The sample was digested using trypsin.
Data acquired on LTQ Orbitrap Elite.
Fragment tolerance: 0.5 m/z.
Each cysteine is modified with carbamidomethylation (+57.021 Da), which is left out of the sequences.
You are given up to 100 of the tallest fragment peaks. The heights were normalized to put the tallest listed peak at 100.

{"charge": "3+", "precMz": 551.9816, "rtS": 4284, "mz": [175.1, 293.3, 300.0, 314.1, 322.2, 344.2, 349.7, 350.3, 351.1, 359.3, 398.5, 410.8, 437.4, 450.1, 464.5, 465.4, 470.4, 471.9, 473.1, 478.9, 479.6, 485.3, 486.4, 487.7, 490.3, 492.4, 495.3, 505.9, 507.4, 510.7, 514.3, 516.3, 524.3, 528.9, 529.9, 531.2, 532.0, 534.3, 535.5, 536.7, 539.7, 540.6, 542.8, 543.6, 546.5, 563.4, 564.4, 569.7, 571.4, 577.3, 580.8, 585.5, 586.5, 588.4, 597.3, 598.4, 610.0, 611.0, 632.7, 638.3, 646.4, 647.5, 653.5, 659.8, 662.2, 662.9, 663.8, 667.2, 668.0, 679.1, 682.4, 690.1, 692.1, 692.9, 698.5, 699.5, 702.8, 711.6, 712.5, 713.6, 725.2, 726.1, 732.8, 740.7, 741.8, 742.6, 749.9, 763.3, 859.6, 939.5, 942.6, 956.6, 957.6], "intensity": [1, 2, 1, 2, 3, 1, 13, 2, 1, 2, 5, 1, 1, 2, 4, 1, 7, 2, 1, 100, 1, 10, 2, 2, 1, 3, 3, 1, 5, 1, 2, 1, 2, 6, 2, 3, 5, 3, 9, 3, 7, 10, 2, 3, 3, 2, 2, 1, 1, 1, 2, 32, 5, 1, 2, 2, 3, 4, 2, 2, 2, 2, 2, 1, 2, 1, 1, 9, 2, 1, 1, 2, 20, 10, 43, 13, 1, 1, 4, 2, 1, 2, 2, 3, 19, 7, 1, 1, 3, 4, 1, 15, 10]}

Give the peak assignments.
293.3: b5++; 322.2: y2; 349.7: b6++; 398.5: b7++; 478.9: y7++; 485.3: y3; 486.4: y3 isotope; 514.3: b4; 528.9: b9++; 535.5: y8++; 585.5: b10++ or b5; 598.4: y4; 667.2: b11++; 698.5: b6; 699.5: b6 isotope; 712.5: y5; 713.6: y5 isotope; 859.6: y6; 939.5: y7-NH3; 956.6: y7; 957.6: y7 isotope

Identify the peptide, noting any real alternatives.
- RIPFALPFNLYFR, near certain

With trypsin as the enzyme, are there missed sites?
Missed sites: 1, after R1.

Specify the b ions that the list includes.
b4, b5, b6, b7, b9 and b11.

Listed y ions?
y2, y3, y4, y5, y6, y7 and y8.